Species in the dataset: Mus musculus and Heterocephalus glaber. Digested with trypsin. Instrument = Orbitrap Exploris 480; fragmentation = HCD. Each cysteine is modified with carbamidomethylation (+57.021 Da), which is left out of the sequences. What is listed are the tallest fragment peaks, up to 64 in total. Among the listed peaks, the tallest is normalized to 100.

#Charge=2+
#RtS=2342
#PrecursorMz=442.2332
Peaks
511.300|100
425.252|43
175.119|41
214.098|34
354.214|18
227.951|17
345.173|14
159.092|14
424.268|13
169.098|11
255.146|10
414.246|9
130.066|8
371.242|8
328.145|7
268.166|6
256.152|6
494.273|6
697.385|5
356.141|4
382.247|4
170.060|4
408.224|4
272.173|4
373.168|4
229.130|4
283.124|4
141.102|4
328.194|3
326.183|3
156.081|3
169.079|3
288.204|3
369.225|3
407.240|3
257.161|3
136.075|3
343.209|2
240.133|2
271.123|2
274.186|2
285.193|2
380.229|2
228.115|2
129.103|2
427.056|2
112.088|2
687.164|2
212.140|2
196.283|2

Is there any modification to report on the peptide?
No reportable modification.

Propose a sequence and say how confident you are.
1. WWPAAPR [99%]

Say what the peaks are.
175.119 (y1), 272.173 (y2), 343.209 (y3), 414.246 (y4), 511.300 (y5), 256.152 (y5 2+), 697.385 (y6), 373.168 (b2), 255.146 (y2-NH3), 326.183 (y3-NH3), 494.273 (y5-NH3), 345.173 (a2), 141.102 (internal-PA-CO), 169.098 (internal-PA), 240.133 (internal-PAA), 112.088 (Imm-R-NH3), 159.092 (Imm-W)

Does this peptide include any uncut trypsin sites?
No.

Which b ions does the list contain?
b2.

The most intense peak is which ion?
m/z: 511.300 | Ion: y5 | Description: the last 5 residues (PAAPR), charge 1+

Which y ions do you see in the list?
y1, y2, y3, y4, y5 and y6.